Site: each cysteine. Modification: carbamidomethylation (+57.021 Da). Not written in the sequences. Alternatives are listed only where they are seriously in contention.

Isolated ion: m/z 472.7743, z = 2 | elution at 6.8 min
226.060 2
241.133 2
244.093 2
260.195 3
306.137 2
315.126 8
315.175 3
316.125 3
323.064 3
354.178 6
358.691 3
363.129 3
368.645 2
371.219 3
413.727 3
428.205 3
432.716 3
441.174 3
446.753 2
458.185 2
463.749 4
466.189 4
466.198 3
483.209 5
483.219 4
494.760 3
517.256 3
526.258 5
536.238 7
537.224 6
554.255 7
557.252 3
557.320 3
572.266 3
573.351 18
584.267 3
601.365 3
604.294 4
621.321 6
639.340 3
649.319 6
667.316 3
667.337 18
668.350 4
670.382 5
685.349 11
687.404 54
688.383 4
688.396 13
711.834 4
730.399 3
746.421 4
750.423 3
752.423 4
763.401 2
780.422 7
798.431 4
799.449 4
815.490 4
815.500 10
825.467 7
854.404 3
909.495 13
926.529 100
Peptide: EKNEAILK
Probability correct: 99%
Elemental formula: C41H73N11O14; Theoretical neutral mass: 943.5338 Da; Mass error: +0.2 ppm; Backbone bonds with an ion: 6 of 7; Order not fixed by the main ion series: E4-A5
Assignments:
  260.195 y(2)
  315.126 internal NEA
  354.178 b(3)-H2O
  483.219 b(4)-H2O
  554.255 b(5)-H2O
  572.266 b(5)
  573.351 y(5)
  667.337 b(6)-H2O
  670.382 y(6)-NH3
  685.349 b(6)
  687.404 y(6)
  780.422 b(7)-H2O
  798.431 b(7)
  815.500 y(7)

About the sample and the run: The sample derives from Caulobacter vibrioides. The sample: material: whole cells (total protein fraction). Protein digestion was performed with trypsin. MS used: timsTOF Pro.